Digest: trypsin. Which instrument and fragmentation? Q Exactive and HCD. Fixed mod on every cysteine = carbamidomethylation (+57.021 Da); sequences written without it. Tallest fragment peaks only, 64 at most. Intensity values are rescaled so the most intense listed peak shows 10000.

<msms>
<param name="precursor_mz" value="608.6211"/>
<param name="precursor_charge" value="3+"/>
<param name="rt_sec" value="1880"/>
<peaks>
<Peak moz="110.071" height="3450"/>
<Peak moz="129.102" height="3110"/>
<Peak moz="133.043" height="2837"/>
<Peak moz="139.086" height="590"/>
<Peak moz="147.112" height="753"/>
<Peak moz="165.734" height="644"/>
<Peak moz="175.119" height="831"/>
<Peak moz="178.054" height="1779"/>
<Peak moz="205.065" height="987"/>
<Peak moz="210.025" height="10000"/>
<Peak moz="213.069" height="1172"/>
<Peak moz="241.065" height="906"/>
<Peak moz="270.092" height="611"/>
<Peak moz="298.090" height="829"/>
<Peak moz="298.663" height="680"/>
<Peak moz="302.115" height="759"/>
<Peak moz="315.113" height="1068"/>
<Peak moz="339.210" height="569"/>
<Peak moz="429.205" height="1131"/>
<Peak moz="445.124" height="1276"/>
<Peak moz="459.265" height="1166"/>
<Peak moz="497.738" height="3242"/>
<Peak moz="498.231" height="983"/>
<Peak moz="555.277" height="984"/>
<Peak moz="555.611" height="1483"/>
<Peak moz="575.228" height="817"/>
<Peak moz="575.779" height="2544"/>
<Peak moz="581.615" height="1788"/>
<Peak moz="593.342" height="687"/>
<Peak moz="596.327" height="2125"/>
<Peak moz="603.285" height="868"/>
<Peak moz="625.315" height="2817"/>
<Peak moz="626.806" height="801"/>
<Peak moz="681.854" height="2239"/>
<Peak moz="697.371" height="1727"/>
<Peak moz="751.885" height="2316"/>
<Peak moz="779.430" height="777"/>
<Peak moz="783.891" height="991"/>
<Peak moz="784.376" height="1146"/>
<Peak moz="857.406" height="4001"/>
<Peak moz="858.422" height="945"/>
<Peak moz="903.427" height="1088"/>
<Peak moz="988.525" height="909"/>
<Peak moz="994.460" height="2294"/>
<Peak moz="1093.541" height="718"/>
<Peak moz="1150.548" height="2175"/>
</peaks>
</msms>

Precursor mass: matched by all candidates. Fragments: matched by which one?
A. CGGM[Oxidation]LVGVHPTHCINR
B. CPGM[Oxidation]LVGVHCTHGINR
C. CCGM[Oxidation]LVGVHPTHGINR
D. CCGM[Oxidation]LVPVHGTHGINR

Pick B, CPGM[Oxidation]LVGVHCTHGINR. Matching the b and y ions to the spectrum gives 1 for A, 17 for B, 5 for C and 5 for D.

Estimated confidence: near certain
Labelled peaks: 175.119 y1, 459.265 y4, 596.327 y5, 298.663 y5^2, 697.371 y6, 857.406 y7, 429.205 y7^2, 994.460 y8, 497.738 y8^2, 1093.541 y9, 1150.548 y10, 575.779 y10^2, 625.315 y11^2, 681.854 y12^2, 783.891 y14^2, 555.277 y15^3, 315.113 b3, 575.228 b5, 751.885 y14-CH4SO^2, 133.043 a1, 205.065 int(GM[Oxidation]), 302.115 int(PGM[Oxidation]), 110.071 imm. H, 555.611 y15^3 13C